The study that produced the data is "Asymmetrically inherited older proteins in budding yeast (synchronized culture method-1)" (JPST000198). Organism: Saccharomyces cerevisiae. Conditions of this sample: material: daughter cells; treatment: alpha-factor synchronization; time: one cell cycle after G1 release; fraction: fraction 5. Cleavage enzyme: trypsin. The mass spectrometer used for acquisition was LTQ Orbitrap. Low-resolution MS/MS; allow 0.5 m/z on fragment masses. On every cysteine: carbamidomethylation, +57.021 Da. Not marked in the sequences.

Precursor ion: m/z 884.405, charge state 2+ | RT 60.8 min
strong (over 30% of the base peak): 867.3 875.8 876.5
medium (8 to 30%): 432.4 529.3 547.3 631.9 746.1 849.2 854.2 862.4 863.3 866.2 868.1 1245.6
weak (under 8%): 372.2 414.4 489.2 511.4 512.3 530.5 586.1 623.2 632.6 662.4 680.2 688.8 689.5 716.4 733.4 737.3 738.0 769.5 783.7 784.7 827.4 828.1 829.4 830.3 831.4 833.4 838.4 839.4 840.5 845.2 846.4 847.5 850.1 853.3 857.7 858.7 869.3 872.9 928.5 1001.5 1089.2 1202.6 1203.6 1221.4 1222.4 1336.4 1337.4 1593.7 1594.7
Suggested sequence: NYNNPFLNEDDTRR, probability 0.99
Modified residues: none
Chemical formula: C74H110N24O27
Theoretical neutral mass: 1766.7972 Da
Explained intensity: 47%
Bonds covered: 9 of 13
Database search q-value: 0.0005
Neutral mass: 1766.795 Da
Stretches of unproven order: P5-L7, N8-E9, T12-R13
Annotation: 875.8 = precursor-H2O++, 432.4 = y3, 547.3 = y4, 863.3 = b7, 631.9 = y10++, 746.1 = y12++, 529.3 = y4-H2O, 1245.6 = y10-NH3, 846.4 = b7-NH3, 688.8 = y11++, 1336.4 = b11, 1221.4 = b10, 845.2 = b7-H2O, 827.4 = y13++, 1594.7 = b13 isotope, 1593.7 = b13, 1337.4 = b11 isotope, 1222.4 = b10 isotope, 662.4 = y5, 847.5 = b7-NH3 isotope, 733.4 = b6-NH3, 530.5 = y4-H2O isotope, 1001.5 = y8-NH3, 586.1 = b5-NH3, 414.4 = y3-H2O, 489.2 = b4-NH3